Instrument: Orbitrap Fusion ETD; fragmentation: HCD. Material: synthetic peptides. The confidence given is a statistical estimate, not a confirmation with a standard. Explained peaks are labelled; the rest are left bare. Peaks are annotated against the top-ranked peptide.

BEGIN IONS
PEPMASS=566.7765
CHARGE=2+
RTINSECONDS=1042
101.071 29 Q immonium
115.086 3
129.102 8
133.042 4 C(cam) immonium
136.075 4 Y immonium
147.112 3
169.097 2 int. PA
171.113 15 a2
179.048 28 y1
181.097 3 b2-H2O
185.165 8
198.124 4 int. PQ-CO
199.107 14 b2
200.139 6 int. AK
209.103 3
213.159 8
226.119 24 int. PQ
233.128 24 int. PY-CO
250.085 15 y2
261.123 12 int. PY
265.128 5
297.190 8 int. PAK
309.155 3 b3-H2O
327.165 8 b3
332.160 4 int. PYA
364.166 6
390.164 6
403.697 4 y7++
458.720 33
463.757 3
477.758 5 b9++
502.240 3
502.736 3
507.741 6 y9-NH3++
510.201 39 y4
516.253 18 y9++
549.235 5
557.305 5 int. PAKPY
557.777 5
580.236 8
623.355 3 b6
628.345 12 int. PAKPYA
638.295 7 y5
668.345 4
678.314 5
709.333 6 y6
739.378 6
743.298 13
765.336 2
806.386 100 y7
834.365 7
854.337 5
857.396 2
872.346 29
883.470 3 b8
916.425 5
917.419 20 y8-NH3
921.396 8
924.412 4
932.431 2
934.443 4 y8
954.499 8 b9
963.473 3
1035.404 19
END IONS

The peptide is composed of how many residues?
It contains 10 residues.

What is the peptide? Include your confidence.
TPQPAKPYAC[Carbamidomethyl] (prob. 0.99)

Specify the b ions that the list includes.
b2, b3, b6, b8 and b9.

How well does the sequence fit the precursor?
By calculation the m/z is 566.7764, which means an error of +0.1 ppm.

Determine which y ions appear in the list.
y1, y2, y4, y5, y6, y7, y8 and y9.